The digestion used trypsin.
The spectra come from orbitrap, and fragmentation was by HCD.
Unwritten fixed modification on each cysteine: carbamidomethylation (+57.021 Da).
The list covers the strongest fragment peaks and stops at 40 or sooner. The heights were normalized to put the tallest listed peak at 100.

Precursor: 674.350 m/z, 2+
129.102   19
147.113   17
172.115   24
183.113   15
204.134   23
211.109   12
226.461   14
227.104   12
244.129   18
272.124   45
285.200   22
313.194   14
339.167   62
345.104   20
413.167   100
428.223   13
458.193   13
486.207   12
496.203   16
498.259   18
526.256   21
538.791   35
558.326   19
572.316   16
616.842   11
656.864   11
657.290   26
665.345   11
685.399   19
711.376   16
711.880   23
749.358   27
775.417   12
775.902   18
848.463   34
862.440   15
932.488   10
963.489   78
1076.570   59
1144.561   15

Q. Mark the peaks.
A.
y1	147.113
y2	204.134
y5	572.316
y6	685.399
y7	848.463
y8	963.489
y9	1076.570
y9++	538.791
b3	272.124
b8	932.488
b10	1144.561
y1-H2O	129.102
a3	244.129
prec-H2O++	665.345

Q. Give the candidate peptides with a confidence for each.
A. N[+0.9840]GVLDYLRPDGK 99%

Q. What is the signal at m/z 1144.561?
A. m/z 1144.561 corresponds to b10, i.e. the first 10 residues (NGVLDYLRPD), charge 1+.

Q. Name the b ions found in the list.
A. b3, b8 and b10.

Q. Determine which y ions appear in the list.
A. y1, y2, y5, y6, y7, y8 and y9.